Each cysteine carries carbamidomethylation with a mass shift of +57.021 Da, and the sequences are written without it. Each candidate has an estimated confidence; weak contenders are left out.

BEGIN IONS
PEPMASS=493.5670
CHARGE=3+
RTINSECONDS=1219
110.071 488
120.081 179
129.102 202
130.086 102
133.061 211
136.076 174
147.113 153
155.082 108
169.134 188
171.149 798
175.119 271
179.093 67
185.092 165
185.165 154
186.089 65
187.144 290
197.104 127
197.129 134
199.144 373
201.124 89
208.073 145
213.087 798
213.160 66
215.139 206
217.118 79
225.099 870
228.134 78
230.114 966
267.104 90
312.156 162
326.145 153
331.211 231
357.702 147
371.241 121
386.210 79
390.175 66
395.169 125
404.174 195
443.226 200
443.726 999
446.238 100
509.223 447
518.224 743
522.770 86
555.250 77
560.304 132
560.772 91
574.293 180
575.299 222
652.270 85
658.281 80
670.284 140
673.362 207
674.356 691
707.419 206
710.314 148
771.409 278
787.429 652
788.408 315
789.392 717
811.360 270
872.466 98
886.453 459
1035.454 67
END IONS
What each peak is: 133.061 y1; 230.114 y2; 225.099 b2; 326.145 b3; 670.284 b7; 404.174 b8^2; 1035.454 b10; 518.224 b10^2; 213.087 y2-NH3; 395.169 b4-H2O; 652.270 b7-H2O; 509.223 b10-H2O^2; 197.104 a2; 110.071 imm(H)
Ranked matches: {"SHTSEGAHLDITPN": 0.99}
Mods: none | Monoisotopic mass: 1477.6797 Da | Precursor mass error: -0.4 ppm | Intensity explained: 33% | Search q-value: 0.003 | Taxon: Homo sapiens | Peptide ends: one end was not made by the enzyme | Residues whose order the peaks leave open: S1-H2, S4-A7, L9-D10, I11-T12

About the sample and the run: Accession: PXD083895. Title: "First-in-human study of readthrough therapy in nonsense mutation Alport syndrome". The material is from Homo sapiens. FFPE kidney biopsy sections (5 µm), H&E-stained; whole glomeruli laser-microdissected (MMI CellCut) onto adhesive caps, processed by a published FFPE proteomics protocol; LC-MS/MS on Orbitrap Fusion Lumos. Conditions of this sample: material: laser-microdissected glomeruli from FFPE kidney biopsy. Digestion was done with trypsin. How were the spectra acquired? On Orbitrap Fusion Lumos, using HCD.